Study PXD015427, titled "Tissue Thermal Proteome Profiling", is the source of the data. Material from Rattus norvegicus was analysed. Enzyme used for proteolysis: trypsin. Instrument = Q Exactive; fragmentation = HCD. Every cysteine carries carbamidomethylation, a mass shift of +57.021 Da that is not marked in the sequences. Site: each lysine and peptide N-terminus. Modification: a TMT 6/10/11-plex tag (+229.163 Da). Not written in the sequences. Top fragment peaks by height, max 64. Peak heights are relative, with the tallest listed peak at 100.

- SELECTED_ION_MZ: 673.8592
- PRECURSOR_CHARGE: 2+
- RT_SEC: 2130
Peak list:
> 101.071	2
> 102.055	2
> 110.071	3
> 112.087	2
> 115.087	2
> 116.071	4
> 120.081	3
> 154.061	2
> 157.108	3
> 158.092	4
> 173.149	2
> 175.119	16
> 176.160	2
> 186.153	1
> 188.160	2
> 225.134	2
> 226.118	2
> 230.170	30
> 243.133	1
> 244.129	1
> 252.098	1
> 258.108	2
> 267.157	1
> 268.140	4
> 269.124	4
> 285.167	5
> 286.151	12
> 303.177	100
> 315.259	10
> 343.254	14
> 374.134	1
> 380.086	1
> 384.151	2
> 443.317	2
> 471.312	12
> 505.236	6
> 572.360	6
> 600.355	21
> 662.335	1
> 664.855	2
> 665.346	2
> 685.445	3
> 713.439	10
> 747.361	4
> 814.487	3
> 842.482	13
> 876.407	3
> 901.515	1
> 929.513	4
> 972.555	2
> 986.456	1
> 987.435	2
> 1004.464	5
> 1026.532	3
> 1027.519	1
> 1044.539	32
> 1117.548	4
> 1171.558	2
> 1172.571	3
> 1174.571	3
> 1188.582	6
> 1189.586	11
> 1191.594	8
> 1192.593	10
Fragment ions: y1 +R (175.12), y2 +Q (303.18), y4 +SD (505.24), y6 +LE (747.36), y7 +E (876.41), y8 +Q (1004.46), b1 +L (343.25), b2 +Q (471.31), b3 +E (600.36), b4 +L (713.44), b5 +E (842.48), b6 +S (929.51), b7 +D (1044.54), y1-H2O (157.11), y1-NH3 (158.09), y2-H2O (285.17), y2-NH3 (286.15), y8-H2O (986.46), y8-NH3 (987.44), b7-H2O (1026.53), b7-NH3 (1027.52), a1 (315.26), a2 (443.32), a3 (572.36), a4 (685.45), a5 (814.49), a6 (901.52), prec-H2O 2+ (664.86), prec-NH3 2+ (665.35), EL internal (243.13), QE internal (258.11), immonium Q (101.07), immonium E (102.06), immonium R-NH3 (112.09), intact tag (230.17)
Ranked matches:
* LQELESDQR (0.99)
Molecular formula: C53[13C]4H96N15[15N]O21
Mass error: -0.1 ppm
Bonds covered: 8 of 8
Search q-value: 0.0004
Organism: Rattus norvegicus
Observed mass: 1345.704 Da
Order not shown by the fragments: none